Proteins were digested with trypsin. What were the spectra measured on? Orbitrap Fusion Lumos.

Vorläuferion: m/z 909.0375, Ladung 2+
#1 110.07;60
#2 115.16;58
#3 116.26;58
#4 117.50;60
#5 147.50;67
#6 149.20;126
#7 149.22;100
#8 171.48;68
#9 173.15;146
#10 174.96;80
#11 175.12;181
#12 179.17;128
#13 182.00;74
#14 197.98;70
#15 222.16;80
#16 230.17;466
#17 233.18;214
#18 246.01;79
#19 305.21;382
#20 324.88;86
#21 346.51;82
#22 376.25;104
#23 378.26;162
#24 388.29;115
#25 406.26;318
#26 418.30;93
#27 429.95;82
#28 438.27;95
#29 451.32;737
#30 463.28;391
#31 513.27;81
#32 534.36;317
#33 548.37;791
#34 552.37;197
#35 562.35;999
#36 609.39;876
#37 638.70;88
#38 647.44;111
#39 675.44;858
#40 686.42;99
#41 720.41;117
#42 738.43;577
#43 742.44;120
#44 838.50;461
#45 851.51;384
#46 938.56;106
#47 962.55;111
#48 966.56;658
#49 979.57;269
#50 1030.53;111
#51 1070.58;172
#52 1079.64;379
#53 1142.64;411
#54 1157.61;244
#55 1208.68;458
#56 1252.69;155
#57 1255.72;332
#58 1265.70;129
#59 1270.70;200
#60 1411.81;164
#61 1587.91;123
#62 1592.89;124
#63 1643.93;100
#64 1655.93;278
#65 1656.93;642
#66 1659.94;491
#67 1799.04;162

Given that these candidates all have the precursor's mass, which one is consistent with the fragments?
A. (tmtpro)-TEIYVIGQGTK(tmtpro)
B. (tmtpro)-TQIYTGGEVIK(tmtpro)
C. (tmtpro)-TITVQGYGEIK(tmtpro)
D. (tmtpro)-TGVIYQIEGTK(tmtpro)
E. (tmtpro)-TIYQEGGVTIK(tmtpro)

Answer: D
b and y ions matched to peaks: 7 for A, 3 for B, 3 for C, 18 for D and 3 for E.

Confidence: firm
Peak assignments: y1 at 451.32; y2 at 552.37; y3 at 609.39; y4 at 738.43; y5 at 851.51; y6 at 979.57; y7 at 1142.64; y8 at 1255.72; y10 at 1411.81; b1 at 406.26; b2 at 463.28; b3 at 562.35; b4 at 675.44; b5 at 838.50; b6 at 966.56; b7 at 1079.64; b8 at 1208.68; b9 at 1265.70; y4-H2O at 720.41; y6-NH3 at 962.55; a1 at 378.26; a3 at 534.36; a4 at 647.44; a6 at 938.56; cleaved tag at 305.21